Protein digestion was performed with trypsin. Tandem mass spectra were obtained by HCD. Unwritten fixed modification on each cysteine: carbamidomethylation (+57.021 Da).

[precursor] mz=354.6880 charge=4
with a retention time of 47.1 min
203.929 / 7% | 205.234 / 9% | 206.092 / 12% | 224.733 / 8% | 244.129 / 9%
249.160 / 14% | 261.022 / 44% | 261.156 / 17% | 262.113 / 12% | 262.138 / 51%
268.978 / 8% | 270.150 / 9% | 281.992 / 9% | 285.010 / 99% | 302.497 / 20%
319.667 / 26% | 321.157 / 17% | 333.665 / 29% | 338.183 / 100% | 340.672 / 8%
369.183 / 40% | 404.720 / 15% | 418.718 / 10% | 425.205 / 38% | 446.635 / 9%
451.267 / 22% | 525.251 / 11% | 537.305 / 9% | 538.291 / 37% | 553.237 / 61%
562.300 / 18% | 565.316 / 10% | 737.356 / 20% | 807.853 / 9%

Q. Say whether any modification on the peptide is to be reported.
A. Negative.

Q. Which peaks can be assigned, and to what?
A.
338.18	y2
451.27	y3
553.24	b5
333.67	b6^2
737.36	b7
369.18	b7^2
418.72	b8^2
321.16	y2-NH3
562.30	y4-H2O

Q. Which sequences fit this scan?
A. GDKDHIAVELYR (prob. 0.99)

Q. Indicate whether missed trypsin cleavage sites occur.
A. 1 found, after K3.

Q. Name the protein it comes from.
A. Slit homolog 2 protein (SLIT2, O94813), residues 1201 to 1212.

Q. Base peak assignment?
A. The peak at m/z 338.183 belongs to y2, i.e. the last 2 residues (YR), charge 1+.